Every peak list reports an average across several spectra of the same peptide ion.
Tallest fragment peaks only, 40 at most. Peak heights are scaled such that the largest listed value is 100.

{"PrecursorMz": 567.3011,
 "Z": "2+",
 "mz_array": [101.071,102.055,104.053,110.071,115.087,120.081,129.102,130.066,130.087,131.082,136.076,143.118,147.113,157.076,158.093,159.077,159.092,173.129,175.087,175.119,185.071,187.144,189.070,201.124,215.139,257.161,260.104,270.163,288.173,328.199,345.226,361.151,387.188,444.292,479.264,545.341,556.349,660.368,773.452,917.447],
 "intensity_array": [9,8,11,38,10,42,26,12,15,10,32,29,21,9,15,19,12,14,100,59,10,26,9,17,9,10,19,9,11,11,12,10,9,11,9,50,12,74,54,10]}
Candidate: TG[Oxidation]WLDTVAVR
ID confidence: very high
Alternative assignments: none
Mods: oxidation on G2 | Chemical formula: C50H80N14O16 | Theoretical neutral mass: 1132.5877 Da | Intensity explained: 37% | Bond coverage: 6 of 9 | Organism: Escherichia coli | Order not shown by the fragments: T1-W3, A8-V9
Marked peaks: 158.093: y(1)-NH3+, 159.092: imm(W), 175.119: y(1)+, 257.161: y(2)-NH3+, 328.199: y(3)-NH3+, 345.226: y(3)+, 361.151: b(3)+, 387.188: int DTVA, 444.292: y(4)+, 545.341: y(5)+, 660.368: y(6)+, 773.452: y(7)+

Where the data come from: Sample from Escherichia coli. For these spectra the fragmentation method was HCD.